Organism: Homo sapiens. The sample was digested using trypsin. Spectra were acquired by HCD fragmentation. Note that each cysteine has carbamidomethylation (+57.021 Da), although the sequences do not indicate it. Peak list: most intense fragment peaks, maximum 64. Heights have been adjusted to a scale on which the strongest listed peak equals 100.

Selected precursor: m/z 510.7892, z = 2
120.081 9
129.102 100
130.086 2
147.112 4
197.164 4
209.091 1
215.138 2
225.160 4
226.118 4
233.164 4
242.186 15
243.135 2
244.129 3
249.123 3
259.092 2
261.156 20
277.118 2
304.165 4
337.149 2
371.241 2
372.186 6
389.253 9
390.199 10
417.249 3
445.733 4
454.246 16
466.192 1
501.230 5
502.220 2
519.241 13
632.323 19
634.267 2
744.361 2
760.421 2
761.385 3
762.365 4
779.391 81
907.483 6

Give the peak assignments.
y1+ 147.112
y2+ 261.156
y3+ 390.199
y4+ 519.241
y5+ 632.323
y6+ 779.391
y7+ 907.483
y7++ 454.246
b2+ 242.186
b3+ 389.253
b6+ 760.421
y1-H2O+ 129.102
y1-NH3+ 130.086
y2-NH3+ 244.129
y3-H2O+ 372.186
y4-H2O+ 501.230
y6-H2O+ 761.385
y6-NH3+ 762.365
y7-NH3++ 445.733
b2-NH3+ 225.160
b3-H2O+ 371.241
internal-LE-CO 215.138
internal-LE 243.135
internal-EE 259.092
imm(F) 120.081

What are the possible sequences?
  LKFLEENK - very strong

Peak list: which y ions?
y1, y2, y3, y4, y5, y6 and y7.

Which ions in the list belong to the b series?
b2, b3 and b6.

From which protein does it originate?
Arfaptin-1 (ARFIP1, P53367), residues 315 to 322; number of other genes with the same peptide: 1.